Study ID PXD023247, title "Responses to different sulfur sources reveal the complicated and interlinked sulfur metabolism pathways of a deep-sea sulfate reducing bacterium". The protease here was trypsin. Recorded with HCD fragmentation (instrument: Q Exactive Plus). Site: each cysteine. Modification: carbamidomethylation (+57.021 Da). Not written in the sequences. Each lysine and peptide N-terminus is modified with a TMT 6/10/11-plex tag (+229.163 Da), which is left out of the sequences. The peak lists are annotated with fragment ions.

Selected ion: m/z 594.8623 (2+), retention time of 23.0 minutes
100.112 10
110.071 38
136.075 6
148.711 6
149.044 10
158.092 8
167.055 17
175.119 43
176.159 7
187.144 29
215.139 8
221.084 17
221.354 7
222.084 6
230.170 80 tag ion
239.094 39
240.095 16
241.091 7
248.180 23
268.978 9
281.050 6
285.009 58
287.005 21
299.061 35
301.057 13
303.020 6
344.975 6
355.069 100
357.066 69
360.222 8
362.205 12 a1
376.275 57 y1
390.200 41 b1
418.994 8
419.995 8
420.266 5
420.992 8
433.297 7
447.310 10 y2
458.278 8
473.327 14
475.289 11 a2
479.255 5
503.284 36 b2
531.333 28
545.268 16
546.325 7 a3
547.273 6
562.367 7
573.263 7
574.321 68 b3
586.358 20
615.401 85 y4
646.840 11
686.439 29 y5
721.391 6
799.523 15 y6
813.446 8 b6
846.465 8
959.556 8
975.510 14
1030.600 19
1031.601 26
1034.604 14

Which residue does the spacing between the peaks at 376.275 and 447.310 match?
The observed gap, 71.035, agrees with the residue mass of alanine (A), 71.037.

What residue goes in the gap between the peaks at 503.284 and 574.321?
Observed 71.037, residue mass 71.037, matched to alanine (A).

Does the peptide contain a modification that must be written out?
No modifications to list.

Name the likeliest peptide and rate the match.
- CLAPAAK (95%)

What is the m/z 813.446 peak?
The signal at m/z 813.446 is annotated b6: the first 6 residues (CLAPAA), charge 1+.

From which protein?
Glyceraldehyde-3-phosphate dehydrogenase (gap, A0A6P1ZJK8), residues 159 to 165.